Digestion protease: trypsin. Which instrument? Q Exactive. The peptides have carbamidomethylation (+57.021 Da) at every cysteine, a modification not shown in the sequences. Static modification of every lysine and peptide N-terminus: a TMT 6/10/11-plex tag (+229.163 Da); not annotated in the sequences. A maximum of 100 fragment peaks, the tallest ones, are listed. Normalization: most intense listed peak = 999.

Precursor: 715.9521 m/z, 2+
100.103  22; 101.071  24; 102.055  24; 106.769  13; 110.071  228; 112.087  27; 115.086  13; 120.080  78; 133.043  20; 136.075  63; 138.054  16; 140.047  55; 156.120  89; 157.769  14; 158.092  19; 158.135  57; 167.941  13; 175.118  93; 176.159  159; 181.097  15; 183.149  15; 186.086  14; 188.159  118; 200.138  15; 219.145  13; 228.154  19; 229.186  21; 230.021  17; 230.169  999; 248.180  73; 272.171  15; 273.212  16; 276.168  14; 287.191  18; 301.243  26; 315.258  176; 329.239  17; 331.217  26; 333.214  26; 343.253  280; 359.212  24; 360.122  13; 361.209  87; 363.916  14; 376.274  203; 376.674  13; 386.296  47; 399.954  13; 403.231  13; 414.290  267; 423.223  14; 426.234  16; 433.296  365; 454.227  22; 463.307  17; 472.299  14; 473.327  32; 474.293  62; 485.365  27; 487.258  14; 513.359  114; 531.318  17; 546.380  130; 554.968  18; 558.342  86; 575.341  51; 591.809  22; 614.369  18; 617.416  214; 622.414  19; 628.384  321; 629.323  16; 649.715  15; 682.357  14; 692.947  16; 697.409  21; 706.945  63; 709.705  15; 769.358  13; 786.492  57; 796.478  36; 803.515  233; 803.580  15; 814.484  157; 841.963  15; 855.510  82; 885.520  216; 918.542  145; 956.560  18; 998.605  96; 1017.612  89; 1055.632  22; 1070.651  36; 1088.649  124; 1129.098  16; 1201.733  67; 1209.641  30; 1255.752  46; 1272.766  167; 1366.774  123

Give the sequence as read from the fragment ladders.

The precursor, m/z 715.9521 with charge state 2+, has neutral mass 1429.890 Da.

y series, C-terminal end first, starting from the mass of water plus a proton (19.018):
y1 376.274: +357.256 = K(+229.16)
y2 433.296: +57.022 = G
y3 546.380: +113.084 = L/I
y4 617.416: +71.036 = A
y? 803.515: +186.099 = a gap that could be W, or S + V
y? 918.542: +115.027 = D
y? 1017.612: +99.070 = V
y? 1088.649: +71.037 = A
Difference between MH+ and the last y ion: 342.25 = L/I with the terminal +229.16

Series: b; read from: N-terminus; start: a proton (1.007):
b1 343.253: +342.246 = L/I with the terminal +229.16
b2 414.290: +71.037 = A
b3 513.359: +99.069 = V
b4 628.384: +115.025 = D
b6 814.484: +186.100 = a gap that could be S + V
b7 885.520: +71.036 = A
b8 998.605: +113.085 = L/I
b9 1055.632: +57.027 = G
The gap from the last b ion to the whole peptide (MH+, less water) is 357.25, which corresponds to K(+229.16)

Sequence with mass gaps: LAVD[gap 186.100]ALGK. Mass does not tell L from I, so L stands for either.

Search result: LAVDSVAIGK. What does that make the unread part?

186.100 = SV (calculated 186.100)
The peptide's calculated mass is 1429.891 Da.

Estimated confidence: 99%
Peak annotations:
y1+ 376.274
y2+ 433.296
y3+ 546.380
y4+ 617.416
y6+ 803.515
y7+ 918.542
y8+ 1017.612
y9+ 1088.649
b1+ 343.253
b2+ 414.290
b3+ 513.359
b4+ 628.384
b6+ 814.484
b7+ 885.520
b8+ 998.605
b9+ 1055.632
y6-NH3+ 786.492
b5-H2O+ 697.409
b6-H2O+ 796.478
a1+ 315.258
a2+ 386.296
a3+ 485.365
precursor-H2O++ 706.945
cleaved tag 230.169